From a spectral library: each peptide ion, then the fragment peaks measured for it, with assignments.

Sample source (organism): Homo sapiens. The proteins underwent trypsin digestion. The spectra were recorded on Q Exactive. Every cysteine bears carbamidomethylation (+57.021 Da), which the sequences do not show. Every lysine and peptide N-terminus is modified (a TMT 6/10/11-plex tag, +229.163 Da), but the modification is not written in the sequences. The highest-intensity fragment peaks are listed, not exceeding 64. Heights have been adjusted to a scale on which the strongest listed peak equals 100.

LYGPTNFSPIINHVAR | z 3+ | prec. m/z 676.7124
110.071	29	imm H
120.081	71	imm F
136.076	3	imm Y
157.097	4	?
175.119	13	y(1)
181.097	4	?
183.149	19	internal PI-CO
209.140	6	internal HV-CO
211.144	12	internal PI
230.170	51	tag ion
235.083	4	?
237.135	7	internal HV
245.092	5	?
246.156	7	y(2)
248.181	12	?
252.109	16	internal NH
315.260	23	a(1)
340.189	5	?
343.254	40	b(1)
345.224	8	y(3)
351.178	11	internal NHV
365.193	11	internal INH
372.218	5	?
376.276	11	?
438.271	4	internal PIIN
464.262	4	internal INHV
473.328	5	?
478.323	7	a(2)
480.313	5	?
482.284	15	y(4)
505.315	3	?
506.318	38	b(2)
535.345	4	a(3)
537.287	6	?
539.375	4	?
547.335	9	?
562.335	5	?
563.339	100	b(3)
575.331	9	internal PIINH
579.300	7	y(5)-NH3
593.396	7	?
596.326	23	y(5)
674.398	6	internal PIINHV
692.381	3	y(6)-NH3
709.411	31	y(6)
715.435	8	?
717.415	6	?
733.447	18	a(5)
742.512	4	?
743.428	20	b(5)-H2O
761.440	26	b(5)
805.473	5	y(7)-NH3
822.494	15	y(7)
830.463	5	?
847.488	15	a(6)
857.470	6	b(6)-H2O
875.482	51	b(6)
902.524	8	y(8)-NH3
919.547	67	y(8)
994.554	7	?
1006.580	18	y(9)
1091.572	5	b(8)-H2O
1153.650	4	y(10)
1351.764	6	?
Reliability: near certain, 99%

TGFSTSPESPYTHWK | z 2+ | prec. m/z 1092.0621
100.096	3	?
110.071	29	imm H
120.076	4	?
132.136	3	?
157.091	4	?
159.085	4	?
159.126	4	?
173.141	6	?
175.148	4	?
176.160	13	?
178.246	21	?
185.091	5	internal SP
186.152	4	?
188.160	15	?
199.108	3	internal PE-CO
211.119	5	internal TH-CO
227.103	8	internal PE
230.170	100	tag ion
230.183	4	?
233.129	6	internal PY-CO
239.114	6	internal TH
261.123	6	internal PY
287.191	4	?
296.124	7	internal SPE-H2O
296.151	6	internal HW-CO
303.223	14	a(1)
314.135	11	internal SPE
324.146	7	internal HW
331.218	20	b(1)
344.161	7	internal PYT-H2O
348.134	4	?
360.233	3	?
362.172	6	internal PYT
376.276	47	y(1)
379.197	4	?
388.239	22	b(2)
404.230	3	?
431.191	5	?
499.230	5	internal PYTH
507.313	27	a(3)
535.307	25	b(3)
562.355	69	y(2)
594.344	10	a(4)
622.340	30	b(4)
679.361	4	?
695.391	16	a(5)
699.414	29	y(3)
705.377	7	b(5)-H2O
723.387	24	b(5)
782.425	19	a(6)
792.408	14	b(6)-H2O
800.461	13	y(4)
810.419	38	b(6)
812.356	4	?
1008.518	8	a(8)
1036.514	17	b(8)
1060.577	12	y(6)
1095.547	9	a(9)
1105.535	4	b(9)-H2O
1123.546	13	b(9)
1147.614	5	y(7)
1356.666	4	y(9)-NH3
1373.692	4	y(9)
1384.665	4	?
Reliability: near certain, 99%